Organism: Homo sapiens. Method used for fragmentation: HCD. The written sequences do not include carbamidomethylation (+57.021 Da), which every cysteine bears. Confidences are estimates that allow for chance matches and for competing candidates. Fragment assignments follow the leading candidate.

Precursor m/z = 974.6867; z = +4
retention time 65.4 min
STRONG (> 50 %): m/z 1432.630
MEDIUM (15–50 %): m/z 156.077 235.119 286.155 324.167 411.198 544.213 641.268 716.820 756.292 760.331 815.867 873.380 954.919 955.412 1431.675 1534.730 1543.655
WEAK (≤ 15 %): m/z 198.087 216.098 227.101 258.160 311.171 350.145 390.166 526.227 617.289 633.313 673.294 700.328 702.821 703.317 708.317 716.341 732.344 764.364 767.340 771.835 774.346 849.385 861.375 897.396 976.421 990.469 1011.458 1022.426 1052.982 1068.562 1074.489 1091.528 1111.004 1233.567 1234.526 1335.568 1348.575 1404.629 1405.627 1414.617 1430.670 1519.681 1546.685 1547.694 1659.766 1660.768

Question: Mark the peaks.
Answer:
y1: 156.077
int NT-H2O: 198.087
int NT: 216.098
int PH: 235.119
y3: 324.167
b3: 350.145
int PEY: 390.166
y4: 411.198
y5: 526.227
int HYQD: 544.213
b5: 641.268
y6: 673.294
b13(2+): 703.317
y13(2+): 716.820
b6: 756.292
b14(2+): 760.331
y14-H2O(2+): 771.835
y7: 774.346
y8: 861.375
b16(2+): 873.380
b17(2+): 954.919
b17(2+) isotope: 955.412
b18(2+): 1011.458
y10: 1074.489
y11: 1234.526
y12: 1335.568
b12: 1348.575
b13: 1405.627
y13-H2O: 1414.617
y13: 1432.630
b14: 1519.681
y14-NH3: 1543.655
y15: 1659.766
y15 isotope: 1660.768

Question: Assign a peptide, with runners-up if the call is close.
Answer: {"DPHYQDPHSTAVGNPEYLNTVQPTCVNSTFDSPAH": "99%"}

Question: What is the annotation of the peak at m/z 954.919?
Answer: The annotation at m/z 954.919 is b17(2+), which stands for the first 17 residues (DPHYQDPHSTAVGNPEY), charge 2+.

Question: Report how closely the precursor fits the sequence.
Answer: By calculation the m/z is 974.6868, which means an error of -0.1 ppm.